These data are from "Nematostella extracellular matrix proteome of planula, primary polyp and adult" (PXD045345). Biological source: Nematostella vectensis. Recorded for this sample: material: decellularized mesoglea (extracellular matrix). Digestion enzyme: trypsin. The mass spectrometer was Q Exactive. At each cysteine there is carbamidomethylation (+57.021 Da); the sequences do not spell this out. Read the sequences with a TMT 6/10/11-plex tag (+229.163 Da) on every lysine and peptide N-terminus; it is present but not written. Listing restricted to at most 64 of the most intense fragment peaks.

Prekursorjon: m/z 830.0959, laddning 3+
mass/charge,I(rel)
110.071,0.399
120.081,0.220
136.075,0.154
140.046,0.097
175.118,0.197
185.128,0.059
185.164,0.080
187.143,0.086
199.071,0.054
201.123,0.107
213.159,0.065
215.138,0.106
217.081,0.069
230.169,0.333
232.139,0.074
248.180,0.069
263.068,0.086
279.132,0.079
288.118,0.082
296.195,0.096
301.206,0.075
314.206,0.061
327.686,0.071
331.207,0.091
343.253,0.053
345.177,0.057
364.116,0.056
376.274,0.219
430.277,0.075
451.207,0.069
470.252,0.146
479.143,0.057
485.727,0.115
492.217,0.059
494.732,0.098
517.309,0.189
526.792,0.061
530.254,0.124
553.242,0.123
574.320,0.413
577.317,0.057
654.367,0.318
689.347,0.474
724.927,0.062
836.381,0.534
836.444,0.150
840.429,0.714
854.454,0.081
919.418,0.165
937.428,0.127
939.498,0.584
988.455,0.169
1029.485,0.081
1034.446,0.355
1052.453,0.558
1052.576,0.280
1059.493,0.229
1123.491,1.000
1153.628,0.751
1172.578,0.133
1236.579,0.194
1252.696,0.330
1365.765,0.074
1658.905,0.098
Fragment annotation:
- imm. H, 110.071
- y1, 175.118
- int. AL, 185.128
- int. LV-CO, 185.164
- int. TL-CO, 187.143
- int. TD-H2O, 199.071
- int. VT, 201.123
- int. LV, 213.159
- int. TL, 215.138
- int. TD, 217.081
- tag ion, 230.169
- y2, 232.139
- int. DM[Oxidation], 263.068
- int. TDA, 288.118
- int. LVT-H2O, 296.195
- b1, 301.206
- int. LVT, 314.206
- y6 2+, 327.686
- y3, 331.207
- int. DM[Oxidation]T, 364.116
- y4, 430.277
- y9 2+, 470.252
- int. DM[Oxidation]TD, 479.143
- y5, 517.309
- y10 2+, 526.792
- b3, 574.320
- y11 2+, 577.317
- y6, 654.367
- b4, 689.347
- b5, 836.381
- y8, 840.429
- b6-H2O, 919.418
- b6, 937.428
- y9, 939.498
- b7-CH4SO, 988.455
- b7-H2O, 1034.446
- b7, 1052.453
- y10, 1052.576
- b8-CH4SO, 1059.493
- b8, 1123.491
- y11, 1153.628
- b9-CH4SO, 1172.578
- b9, 1236.579
- y12, 1252.696
Putative peptide: ACIDM[Oxidation]TDALVTLVGEHSVVGR
Confidence: almost certain, 99%
Could also be: none in contention
Chemical formula: C102[13C]4H179N28[15N]O35S2 | Backbone bonds with an ion: 18 of 20 | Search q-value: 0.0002